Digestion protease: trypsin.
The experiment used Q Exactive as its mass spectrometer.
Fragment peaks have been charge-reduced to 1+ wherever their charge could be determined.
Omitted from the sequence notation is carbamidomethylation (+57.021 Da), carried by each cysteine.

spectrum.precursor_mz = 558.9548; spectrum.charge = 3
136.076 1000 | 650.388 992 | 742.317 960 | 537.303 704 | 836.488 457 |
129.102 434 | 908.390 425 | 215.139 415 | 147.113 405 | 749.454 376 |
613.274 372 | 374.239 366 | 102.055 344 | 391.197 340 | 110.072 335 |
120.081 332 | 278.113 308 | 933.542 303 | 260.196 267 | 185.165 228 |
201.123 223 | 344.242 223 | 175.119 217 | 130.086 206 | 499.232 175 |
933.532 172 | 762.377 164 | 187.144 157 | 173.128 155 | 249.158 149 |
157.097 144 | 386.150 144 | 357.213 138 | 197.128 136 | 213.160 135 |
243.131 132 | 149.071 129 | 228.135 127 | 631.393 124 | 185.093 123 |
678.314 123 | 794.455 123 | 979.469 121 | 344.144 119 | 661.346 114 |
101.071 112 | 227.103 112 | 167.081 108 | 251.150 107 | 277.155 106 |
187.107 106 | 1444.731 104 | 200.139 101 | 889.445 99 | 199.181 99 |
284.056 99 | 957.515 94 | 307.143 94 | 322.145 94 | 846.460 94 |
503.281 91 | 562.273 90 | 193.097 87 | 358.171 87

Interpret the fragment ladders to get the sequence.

With m/z 558.9548 and charge 3+, the precursor has a neutral mass of 1673.843 Da.

y-ion series, C-terminus onward, starting at 19.018 (water plus a proton):
y1 147.113: +128.095 = K
y2 260.196: +113.083 = L/I
y3 374.239: +114.043 = N
y4 537.303: +163.064 = Y
y5 650.388: +113.085 = L/I
y6 749.454: +99.066 = V
y7 836.488: +87.034 = S
y8 933.542: +97.054 = P
Remainder from the last y ion to MH+: 741.31 = a gap, not read here

Starting from a proton (1.007), the b series reads from the N-terminus:
b 386.150: +385.143 = a gap, not read here
b 499.232: +113.082 = L/I
b 613.274: +114.042 = N
b 742.317: +129.043 = E

The steps fix [385.143]LNEPSVLYNLK, where a mass stands for residues that they leave open. Mass does not tell L from I, so L stands for either.

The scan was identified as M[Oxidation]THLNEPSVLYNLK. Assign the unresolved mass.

The gap of 385.143 is M[Oxidation]TH, calculated 385.142.
Whole peptide: calculated 1673.845 Da, measured 1673.843.

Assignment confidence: probable
Close rivals: MTH[Oxidation]LNEPSVLYNLK, outside chance
Labelled peaks for the first candidate: [(147.11, "y1+"), (260.20, "y2+"), (374.24, "y3+"), (537.30, "y4+"), (650.39, "y5+"), (749.45, "y6+"), (836.49, "y7+"), (933.54, "y8+"), (386.15, "b3+"), (499.23, "b4+"), (613.27, "b5+"), (307.14, "b5++"), (742.32, "b6+"), (129.10, "y1-H2O+"), (130.09, "y1-NH3+"), (357.21, "y3-NH3+"), (185.09, "b2-CH4SO+"), (908.39, "b8-H2O+"), (185.17, "int(VL-CO)"), (187.11, "int(SV)"), (200.14, "int(LN-CO)"), (213.16, "int(VL)"), (227.10, "int(EP)"), (228.14, "int(LN)"), (249.16, "int(LY-CO)"), (251.15, "int(HL)"), (277.16, "int(LY)"), (278.11, "int(YN)"), (391.20, "int(LYN)"), (102.06, "imm. E"), (110.07, "imm. H"), (136.08, "imm. Y")]